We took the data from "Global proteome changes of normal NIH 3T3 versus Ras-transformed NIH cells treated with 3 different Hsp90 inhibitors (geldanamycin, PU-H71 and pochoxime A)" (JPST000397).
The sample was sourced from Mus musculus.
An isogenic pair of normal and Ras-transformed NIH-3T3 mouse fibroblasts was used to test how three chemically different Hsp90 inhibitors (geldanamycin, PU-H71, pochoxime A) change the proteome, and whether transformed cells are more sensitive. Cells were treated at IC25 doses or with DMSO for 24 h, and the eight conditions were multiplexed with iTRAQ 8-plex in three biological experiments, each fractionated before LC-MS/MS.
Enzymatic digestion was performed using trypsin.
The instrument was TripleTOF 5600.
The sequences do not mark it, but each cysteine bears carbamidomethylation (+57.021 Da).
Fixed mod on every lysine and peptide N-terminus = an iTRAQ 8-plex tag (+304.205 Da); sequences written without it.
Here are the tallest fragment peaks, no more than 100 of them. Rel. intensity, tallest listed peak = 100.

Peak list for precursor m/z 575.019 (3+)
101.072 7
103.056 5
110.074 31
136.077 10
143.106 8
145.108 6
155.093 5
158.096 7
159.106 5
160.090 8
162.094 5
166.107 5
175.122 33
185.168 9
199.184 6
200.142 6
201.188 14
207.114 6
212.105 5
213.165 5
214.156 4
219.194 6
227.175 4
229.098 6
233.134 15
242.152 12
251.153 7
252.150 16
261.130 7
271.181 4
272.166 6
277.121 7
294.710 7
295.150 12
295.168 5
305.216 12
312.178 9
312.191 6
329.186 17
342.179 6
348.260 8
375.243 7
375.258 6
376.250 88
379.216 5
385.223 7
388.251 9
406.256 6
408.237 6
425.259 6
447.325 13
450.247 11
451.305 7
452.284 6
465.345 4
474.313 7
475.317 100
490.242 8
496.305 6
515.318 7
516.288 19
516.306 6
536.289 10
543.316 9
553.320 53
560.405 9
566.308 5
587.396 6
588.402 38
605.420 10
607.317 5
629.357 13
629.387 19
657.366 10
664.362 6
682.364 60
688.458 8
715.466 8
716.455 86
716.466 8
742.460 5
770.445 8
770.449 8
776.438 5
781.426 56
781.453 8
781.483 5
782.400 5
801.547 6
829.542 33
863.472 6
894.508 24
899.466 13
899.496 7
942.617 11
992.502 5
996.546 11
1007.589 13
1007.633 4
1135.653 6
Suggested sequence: AVLQLLVEGALHR
P(correct): 99%
Next best: -
Mods: only the fixed ones
Formula: C71[13C]7H135N22[15N]O20
Calculated mass: 1722.0459 Da
Share of listed intensity explained: 52%
Backbone bonds with an ion: 12 of 12
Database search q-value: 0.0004
Observed mass: 1722.035 Da
Peak identities: immonium H (110.074) | y1-NH3 (158.096) | y1 (175.122) | int. LQ-CO (214.156) | int. LL (227.175) | int. LQ (242.152) | y2-NH3 (295.150) | y2 (312.178) | a1 (348.260) | b1 (376.250) | y3-NH3 (408.237) | y3 (425.259) | a2 (447.325) | b2 (475.317) | y4 (496.305) | y5-NH3 (536.289) | y5 (553.320) | a3 (560.405) | b3 (588.402) | y6-H2O (664.362) | y6 (682.364) | b4 (716.466) | y7 (781.426) | a5 (801.547) | b5 (829.542) | y8 (894.508) | b6 (942.617) | y9 (1007.589) | y10 (1135.653)
Looks chimeric with: THNLEPYFESFINNLR (4+), giving y4 (516.288) | b2 (543.316) | b3 (657.366) | b4 (770.445) | y6 (776.438) | y7 (863.472) | b6 (996.546)